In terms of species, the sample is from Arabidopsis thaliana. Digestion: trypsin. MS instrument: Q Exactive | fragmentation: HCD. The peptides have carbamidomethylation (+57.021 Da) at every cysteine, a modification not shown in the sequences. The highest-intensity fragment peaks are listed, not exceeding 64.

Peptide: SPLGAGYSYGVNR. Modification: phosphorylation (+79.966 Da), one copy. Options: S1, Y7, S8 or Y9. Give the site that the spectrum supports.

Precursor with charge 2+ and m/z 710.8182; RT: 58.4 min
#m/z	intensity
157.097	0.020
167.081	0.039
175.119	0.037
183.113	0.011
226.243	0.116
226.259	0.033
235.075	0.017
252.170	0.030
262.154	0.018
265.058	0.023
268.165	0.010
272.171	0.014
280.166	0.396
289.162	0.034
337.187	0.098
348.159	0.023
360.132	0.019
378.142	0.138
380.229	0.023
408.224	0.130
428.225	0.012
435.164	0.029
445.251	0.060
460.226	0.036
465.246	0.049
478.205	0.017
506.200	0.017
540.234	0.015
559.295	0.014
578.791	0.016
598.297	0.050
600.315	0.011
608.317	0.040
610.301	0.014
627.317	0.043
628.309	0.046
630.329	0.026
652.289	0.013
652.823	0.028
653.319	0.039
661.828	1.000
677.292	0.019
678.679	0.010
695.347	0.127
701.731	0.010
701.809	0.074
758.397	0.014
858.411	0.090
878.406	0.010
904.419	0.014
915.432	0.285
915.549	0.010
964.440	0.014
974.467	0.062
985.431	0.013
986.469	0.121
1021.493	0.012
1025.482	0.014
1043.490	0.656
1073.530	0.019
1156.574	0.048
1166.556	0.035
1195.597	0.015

Evidence: b3+ at 378.142, y8+ at 915.432 and y10+ at 1043.490. Fits S1. Does not fit Y7. S1 fits b3+ at 378.142, y8+ at 915.432 and y10+ at 1043.490; the alternative, S8, fails to. What is seen for b3+ at 378.142, y8+ at 915.432 and y10+ at 1043.490 fits S1 and does not fit Y9. The location is S1: S(ph)PLGAGYSYGVNR.

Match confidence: secure
Peak identities:
precursor-H3PO4++ 661.828
y10+ 1043.490
b3-H3PO4+ 280.166
y8+ 915.432
b3+ 378.142
b5-H3PO4+ 408.224
y6+ 695.347
y9+ 986.469
b4-H3PO4+ 337.187
y7+ 858.411
precursor-H2O++ 701.809
y4+ 445.251
b6-H3PO4+ 465.246
y11+ 1156.574
b7-H3PO4+ 628.309
y12++ 627.317
y5+ 608.317
b2-H3PO4+ 167.081
y1+ 175.119
y2+ 289.162
b4+ 435.164
b2+ 265.058
internal-GV 157.097
b3-H2O+ 360.132
a5+ 478.205
b5+ 506.200
y11++ 578.791
y10-H2O+ 1025.482
y4-NH3+ 428.225
internal-PLG 268.165
b9-H3PO4+ 878.406